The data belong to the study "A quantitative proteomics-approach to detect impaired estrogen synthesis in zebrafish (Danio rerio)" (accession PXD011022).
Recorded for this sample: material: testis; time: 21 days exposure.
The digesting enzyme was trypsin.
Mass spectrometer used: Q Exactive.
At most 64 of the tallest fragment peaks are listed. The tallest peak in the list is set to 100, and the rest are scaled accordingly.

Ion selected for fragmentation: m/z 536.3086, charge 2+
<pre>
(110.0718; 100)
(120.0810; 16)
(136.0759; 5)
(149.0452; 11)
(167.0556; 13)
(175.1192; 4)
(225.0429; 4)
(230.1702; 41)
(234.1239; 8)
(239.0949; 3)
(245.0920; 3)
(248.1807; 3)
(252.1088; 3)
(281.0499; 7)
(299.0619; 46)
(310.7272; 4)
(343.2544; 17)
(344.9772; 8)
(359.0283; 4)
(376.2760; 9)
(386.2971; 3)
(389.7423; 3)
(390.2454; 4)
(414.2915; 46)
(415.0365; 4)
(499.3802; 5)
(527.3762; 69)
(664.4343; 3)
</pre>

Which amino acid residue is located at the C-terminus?
The residue is alanine (A).

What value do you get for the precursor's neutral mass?
Applying (m/z − 1.00728) × 2 yields 1070.603 Da.

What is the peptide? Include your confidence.
[+229.1629]-LALHNFGA (fairly confident, 90%)

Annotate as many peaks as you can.
343.2544 b1
414.2915 b2
527.3762 b3
664.4343 b4
389.7423 b5++
386.2971 a2
499.3802 a3
252.1088 internal HN
110.0718 imm H
120.0810 imm F
230.1702 intact tag

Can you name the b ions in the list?
b1, b2, b3, b4 and b5.

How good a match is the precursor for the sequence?
The error is -4.6 ppm, given a calculated m/z of 536.3111.

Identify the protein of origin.
Nuclear transport factor 2 (nutf2l, Q6DC81), residues 121 to 128.

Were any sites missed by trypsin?
The peptide contains none.